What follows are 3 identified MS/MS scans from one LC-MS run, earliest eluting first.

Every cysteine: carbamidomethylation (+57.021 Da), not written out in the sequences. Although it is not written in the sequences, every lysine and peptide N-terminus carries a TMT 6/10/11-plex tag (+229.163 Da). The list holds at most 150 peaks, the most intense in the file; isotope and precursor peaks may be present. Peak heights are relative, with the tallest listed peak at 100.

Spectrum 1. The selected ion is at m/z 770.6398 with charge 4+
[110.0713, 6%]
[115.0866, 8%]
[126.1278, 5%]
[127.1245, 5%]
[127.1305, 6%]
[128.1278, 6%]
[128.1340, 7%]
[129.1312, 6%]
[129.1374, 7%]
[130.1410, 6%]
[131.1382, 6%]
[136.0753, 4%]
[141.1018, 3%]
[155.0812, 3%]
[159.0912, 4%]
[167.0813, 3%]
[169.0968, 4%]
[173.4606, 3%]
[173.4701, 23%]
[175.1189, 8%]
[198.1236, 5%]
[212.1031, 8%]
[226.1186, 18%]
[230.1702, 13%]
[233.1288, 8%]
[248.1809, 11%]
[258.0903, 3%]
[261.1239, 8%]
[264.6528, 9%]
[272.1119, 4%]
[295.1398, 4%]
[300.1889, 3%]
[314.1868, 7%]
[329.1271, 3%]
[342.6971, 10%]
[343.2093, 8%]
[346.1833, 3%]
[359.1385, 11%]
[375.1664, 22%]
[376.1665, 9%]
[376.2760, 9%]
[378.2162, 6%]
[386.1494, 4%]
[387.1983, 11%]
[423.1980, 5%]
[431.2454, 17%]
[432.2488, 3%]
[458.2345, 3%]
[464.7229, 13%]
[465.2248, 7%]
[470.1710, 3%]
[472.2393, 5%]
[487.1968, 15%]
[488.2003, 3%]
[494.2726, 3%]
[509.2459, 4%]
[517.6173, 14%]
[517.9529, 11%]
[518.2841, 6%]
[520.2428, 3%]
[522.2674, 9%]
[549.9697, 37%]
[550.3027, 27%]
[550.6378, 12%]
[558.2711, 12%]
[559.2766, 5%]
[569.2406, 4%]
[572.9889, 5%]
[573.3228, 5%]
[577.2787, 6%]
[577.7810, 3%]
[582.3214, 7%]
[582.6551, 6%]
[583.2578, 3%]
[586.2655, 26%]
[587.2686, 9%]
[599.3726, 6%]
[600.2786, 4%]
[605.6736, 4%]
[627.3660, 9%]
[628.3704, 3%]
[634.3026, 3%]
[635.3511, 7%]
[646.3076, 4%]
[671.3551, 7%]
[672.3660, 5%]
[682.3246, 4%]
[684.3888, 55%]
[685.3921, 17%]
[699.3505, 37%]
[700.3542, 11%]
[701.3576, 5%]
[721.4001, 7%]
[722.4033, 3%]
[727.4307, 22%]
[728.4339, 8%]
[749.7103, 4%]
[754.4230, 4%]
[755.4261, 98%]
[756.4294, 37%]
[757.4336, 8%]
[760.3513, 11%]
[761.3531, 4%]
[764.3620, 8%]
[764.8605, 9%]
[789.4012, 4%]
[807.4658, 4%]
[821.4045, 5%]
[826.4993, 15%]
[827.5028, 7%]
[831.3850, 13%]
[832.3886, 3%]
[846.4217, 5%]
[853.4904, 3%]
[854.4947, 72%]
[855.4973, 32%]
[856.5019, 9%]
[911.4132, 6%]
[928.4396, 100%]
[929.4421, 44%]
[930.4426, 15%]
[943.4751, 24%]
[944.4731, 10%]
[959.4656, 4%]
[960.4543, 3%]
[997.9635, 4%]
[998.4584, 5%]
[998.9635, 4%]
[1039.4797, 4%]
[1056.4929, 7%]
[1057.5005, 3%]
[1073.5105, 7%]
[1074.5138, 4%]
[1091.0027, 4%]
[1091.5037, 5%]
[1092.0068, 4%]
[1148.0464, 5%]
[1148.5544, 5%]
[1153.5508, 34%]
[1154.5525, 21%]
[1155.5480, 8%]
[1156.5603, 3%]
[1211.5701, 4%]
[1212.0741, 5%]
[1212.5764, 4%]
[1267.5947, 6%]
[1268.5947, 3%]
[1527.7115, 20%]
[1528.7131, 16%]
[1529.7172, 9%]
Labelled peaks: 175.1189 y_1, 346.1833 y_3, 509.2459 y_4, 646.3076 y_5, 760.3513 y_7, 831.3850 y_8, 928.4396 y_9, 464.7229 y_9^2, 1056.4929 y_10, 1153.5508 y_11, 577.2787 y_11^2, 1267.5947 y_12, 634.3026 y_12^2, 423.1980 y_12^3, 1527.7115 y_14, 764.3620 y_14^2, 431.2454 b_3, 627.3660 b_5, 684.3888 b_6, 755.4261 b_7, 854.4947 b_8, 911.4132 y_9-17, 1039.4797 y_10-17, 520.2428 y_10-17^2, 599.3726 a_5, 727.4307 a_7, 826.4993 a_8, 141.1018 internal-PA-28, 155.0812 internal-GP, 169.0968 internal-PA, 198.1236 internal-PQ-28, 212.1031 internal-NP, 226.1186 internal-PQ, 233.1288 internal-PY-28, 261.1239 internal-PY, 359.1385 internal-PGGM[Oxidation], 375.1664 internal-PYN, 487.1968 internal-PGGM[Oxidation]Q, 586.2655 internal-PGGM[Oxidation]QV, 600.2786 internal-PYNPQ, 110.0713 H immonium, 136.0753 Y immonium, 230.1702 whole tag, 126.1278 reporter, 127.1245 reporter, 127.1305 reporter, 128.1278 reporter, 128.1340 reporter, 129.1312 reporter, 129.1374 reporter, 130.1410 reporter, 131.1382 reporter, 376.1665 internal-PYN isotope, 432.2488 b_3 isotope, 465.2248 y_9^2 isotope, 488.2003 internal-PGGM[Oxidation]Q isotope, 577.7810 y_11^2 isotope, 587.2686 internal-PGGM[Oxidation]QV isotope, 628.3704 b_5 isotope, 685.3921 b_6 isotope, 728.4339 a_7 isotope, 756.4294 b_7 isotope, 757.4336 b_7 2nd isotope, 761.3531 y_7 isotope, 764.8605 y_14^2 isotope, 827.5028 a_8 isotope, 832.3886 y_8 isotope, 855.4973 b_8 isotope, 856.5019 b_8 2nd isotope, 929.4421 y_9 isotope, 930.4426 y_9 2nd isotope, 1057.5005 y_10 isotope, 1154.5525 y_11 isotope, 1155.5480 y_11 2nd isotope, 1156.5603 y_11 3rd isotope, 1268.5947 y_12 isotope, 1528.7131 y_14 isotope, 1529.7172 y_14 2nd isotope
Possible peptides:
* SGGPVGAVPGGM[Oxidation]QVIPYNPQPAGGHYGNR [98%]
Elemental formula: C132[13C]4H208N39[15N]O40S; Bond coverage: 16 of 28; Stretches of unproven order: S1-G3, P4-V5, P9-I15, P16-Y17, G27-N28

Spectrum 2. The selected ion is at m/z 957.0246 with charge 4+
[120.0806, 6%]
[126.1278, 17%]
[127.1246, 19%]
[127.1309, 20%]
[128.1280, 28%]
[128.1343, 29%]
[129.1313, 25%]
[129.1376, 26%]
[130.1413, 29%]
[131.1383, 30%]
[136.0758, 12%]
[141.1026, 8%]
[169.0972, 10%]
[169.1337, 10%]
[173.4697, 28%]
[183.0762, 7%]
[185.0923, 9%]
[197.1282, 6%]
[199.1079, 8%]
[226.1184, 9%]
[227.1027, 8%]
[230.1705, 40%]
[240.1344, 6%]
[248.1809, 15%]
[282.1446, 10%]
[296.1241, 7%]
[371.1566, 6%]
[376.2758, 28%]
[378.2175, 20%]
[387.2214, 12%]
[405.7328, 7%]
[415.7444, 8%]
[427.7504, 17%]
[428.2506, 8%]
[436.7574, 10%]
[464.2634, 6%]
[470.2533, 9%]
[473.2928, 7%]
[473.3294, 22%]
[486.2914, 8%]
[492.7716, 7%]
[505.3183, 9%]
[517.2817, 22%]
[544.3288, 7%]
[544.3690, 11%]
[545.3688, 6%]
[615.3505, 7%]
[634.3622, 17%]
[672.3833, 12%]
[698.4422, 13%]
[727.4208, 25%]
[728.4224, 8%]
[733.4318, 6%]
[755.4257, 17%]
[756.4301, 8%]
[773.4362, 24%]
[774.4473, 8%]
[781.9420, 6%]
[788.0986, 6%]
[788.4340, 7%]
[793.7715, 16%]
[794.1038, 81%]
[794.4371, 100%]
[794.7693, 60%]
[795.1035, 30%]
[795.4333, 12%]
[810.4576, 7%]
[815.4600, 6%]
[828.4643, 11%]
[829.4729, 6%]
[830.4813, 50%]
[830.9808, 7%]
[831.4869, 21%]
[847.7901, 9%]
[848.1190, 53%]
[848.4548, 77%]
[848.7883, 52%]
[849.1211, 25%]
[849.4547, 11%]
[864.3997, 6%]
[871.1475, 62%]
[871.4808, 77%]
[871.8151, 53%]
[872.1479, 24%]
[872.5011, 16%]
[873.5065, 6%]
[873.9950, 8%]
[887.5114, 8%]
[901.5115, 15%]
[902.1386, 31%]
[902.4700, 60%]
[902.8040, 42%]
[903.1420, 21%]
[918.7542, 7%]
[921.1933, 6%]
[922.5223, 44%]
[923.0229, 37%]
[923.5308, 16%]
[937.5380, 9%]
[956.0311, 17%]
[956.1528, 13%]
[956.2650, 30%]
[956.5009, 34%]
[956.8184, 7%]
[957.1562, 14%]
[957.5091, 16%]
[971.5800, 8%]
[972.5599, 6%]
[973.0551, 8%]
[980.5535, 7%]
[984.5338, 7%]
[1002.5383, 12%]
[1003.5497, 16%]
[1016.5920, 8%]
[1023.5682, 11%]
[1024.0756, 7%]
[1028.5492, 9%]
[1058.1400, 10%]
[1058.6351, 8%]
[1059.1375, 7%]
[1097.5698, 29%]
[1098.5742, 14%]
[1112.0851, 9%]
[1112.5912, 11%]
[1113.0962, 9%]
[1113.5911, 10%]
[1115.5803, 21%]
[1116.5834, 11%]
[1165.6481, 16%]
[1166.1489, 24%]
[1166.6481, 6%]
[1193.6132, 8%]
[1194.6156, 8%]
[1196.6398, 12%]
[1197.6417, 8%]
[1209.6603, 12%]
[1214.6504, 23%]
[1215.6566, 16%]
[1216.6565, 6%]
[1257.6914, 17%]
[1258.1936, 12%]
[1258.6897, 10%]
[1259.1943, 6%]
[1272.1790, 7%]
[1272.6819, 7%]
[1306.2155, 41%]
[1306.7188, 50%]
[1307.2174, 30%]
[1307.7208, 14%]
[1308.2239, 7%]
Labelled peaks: 376.2758 y_1, 473.3294 y_2, 698.4422 y_4, 887.5114 y_13^2, 980.5535 y_15^2, 1165.6481 y_19^2, 1257.6914 y_21^2, 1306.2155 y_22^2, 871.1475 y_22^3, 517.2817 b_3, 727.4208 b_5, 828.4643 b_6, 1028.5492 b_8, 1115.5803 b_9, 1214.6504 b_10, 810.4576 b_6-18, 1097.5698 b_9-18, 1196.6398 b_10-18, 282.1446 internal-PPS, 120.0806 F immonium, 230.1705 whole tag, 126.1278 reporter, 127.1246 reporter, 127.1309 reporter, 128.1280 reporter, 128.1343 reporter, 129.1313 reporter, 129.1376 reporter, 130.1413 reporter, 131.1383 reporter, 728.4224 b_5 isotope, 829.4729 b_6 isotope, 871.4808 y_22^3 isotope, 871.8151 y_22^3 2nd isotope, 872.1479 y_22^3 3rd isotope, 1098.5742 b_9-18 isotope, 1116.5834 b_9 isotope, 1166.1489 y_19^2 isotope, 1166.6481 y_19^2 2nd isotope, 1197.6417 b_10-18 isotope, 1215.6566 b_10 isotope, 1216.6565 b_10 2nd isotope, 1258.1936 y_21^2 isotope, 1258.6897 y_21^2 2nd isotope, 1259.1943 y_21^2 3rd isotope, 1306.7188 y_22^2 isotope, 1307.2174 y_22^2 2nd isotope, 1307.7208 y_22^2 3rd isotope
Possible peptides:
* TGEPITEASVPPSPTTASVFPRPQPQPQPQPK [90%]
Elemental formula: C166[13C]8H276N42[15N]2O52; Bond coverage: 13 of 31; Stretches of unproven order: T1-E3, P4-I5, E7-A8, P12-S13, P14-A17, S18-V19, F20-Q28, P29-Q30

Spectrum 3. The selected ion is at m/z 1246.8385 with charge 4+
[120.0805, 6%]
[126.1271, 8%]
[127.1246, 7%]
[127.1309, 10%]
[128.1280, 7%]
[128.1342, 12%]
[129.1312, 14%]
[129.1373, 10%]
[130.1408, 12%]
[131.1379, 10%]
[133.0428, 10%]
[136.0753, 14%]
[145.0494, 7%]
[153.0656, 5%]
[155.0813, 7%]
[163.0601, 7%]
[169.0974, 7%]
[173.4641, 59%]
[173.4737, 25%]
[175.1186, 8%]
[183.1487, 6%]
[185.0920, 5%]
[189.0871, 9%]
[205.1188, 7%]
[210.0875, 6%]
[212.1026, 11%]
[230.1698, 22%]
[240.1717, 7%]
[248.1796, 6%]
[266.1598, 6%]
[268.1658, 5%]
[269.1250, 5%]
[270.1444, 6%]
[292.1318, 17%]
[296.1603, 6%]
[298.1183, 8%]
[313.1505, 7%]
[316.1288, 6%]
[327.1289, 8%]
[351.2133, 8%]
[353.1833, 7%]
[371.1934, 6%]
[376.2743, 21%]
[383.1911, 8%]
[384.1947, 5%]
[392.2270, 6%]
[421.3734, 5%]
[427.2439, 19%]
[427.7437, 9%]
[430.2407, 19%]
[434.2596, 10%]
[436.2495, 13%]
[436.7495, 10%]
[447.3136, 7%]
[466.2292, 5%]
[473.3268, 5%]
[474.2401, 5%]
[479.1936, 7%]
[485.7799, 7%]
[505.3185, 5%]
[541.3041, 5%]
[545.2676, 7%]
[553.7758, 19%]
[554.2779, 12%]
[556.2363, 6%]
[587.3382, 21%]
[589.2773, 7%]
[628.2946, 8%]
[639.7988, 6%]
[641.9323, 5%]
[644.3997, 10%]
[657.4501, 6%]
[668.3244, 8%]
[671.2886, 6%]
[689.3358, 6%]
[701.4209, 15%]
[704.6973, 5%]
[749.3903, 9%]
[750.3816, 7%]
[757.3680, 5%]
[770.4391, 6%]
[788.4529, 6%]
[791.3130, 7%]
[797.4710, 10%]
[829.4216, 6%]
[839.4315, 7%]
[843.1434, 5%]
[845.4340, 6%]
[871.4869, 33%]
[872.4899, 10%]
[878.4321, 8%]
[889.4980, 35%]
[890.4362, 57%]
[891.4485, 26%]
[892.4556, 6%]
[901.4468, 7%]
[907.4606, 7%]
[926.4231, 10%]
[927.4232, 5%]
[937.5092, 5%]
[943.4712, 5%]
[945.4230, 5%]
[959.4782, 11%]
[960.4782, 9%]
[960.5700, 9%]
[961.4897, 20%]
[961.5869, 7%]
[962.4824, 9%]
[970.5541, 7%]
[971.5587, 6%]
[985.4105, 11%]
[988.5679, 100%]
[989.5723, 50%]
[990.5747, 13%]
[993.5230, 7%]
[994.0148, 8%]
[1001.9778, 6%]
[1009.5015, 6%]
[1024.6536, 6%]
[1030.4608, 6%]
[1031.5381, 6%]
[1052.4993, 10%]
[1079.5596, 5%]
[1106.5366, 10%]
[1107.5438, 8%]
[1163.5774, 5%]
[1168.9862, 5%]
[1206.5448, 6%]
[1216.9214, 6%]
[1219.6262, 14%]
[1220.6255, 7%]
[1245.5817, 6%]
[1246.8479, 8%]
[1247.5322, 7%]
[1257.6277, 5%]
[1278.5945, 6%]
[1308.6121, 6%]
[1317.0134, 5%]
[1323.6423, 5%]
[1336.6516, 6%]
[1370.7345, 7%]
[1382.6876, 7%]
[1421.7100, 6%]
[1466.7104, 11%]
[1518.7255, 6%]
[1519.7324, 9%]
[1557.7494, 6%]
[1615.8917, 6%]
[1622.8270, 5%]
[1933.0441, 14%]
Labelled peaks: 376.2743 y_1, 505.3185 y_2, 749.3903 y_4, 878.4321 y_5, 553.7758 y_7^2, 1308.6121 y_9, 1421.7100 y_10, 1518.7255 y_11, 845.4340 b_6, 959.4782 b_7, 1106.5366 b_8, 1219.6262 b_9, 1382.6876 b_10, 545.2676 y_7-17^2, 1246.8479 parent^4, 120.0805 F immonium, 136.0753 Y immonium, 230.1698 whole tag, 126.1271 reporter, 127.1246 reporter, 127.1309 reporter, 128.1280 reporter, 128.1342 reporter, 129.1312 reporter, 129.1373 reporter, 130.1408 reporter, 131.1379 reporter, 554.2779 y_7^2 isotope, 960.4782 b_7 isotope, 1107.5438 b_8 isotope, 1220.6255 b_9 isotope, 1519.7324 y_11 isotope
Possible peptides:
* ASQNSQNFLYSSQPNDTQPFSQQEIDPNAPLSDEVEDEEK [90%]
Elemental formula: C207[13C]8H325N53[15N]2O81; Bond coverage: 13 of 39; Stretches of unproven order: A1-Q6, S11-A29, S32-D33, E34-V35, D37-E38

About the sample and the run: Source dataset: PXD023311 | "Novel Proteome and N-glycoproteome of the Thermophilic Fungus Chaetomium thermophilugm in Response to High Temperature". The biological source of the sample is Thermochaetoides thermophila. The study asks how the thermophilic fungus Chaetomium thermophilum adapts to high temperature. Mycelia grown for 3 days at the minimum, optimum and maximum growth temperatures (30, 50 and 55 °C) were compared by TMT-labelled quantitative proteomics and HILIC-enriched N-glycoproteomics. Experimental condition: strain: CGMCC 3.17990; material: mycelium; medium: CCM medium; time: 3 days growth; temperature: 30, 50 and 55 °C mixed in one TMT set; fraction: 1. Proteolysis: trypsin. Data were collected with HCD fragmentation on Q Exactive Plus.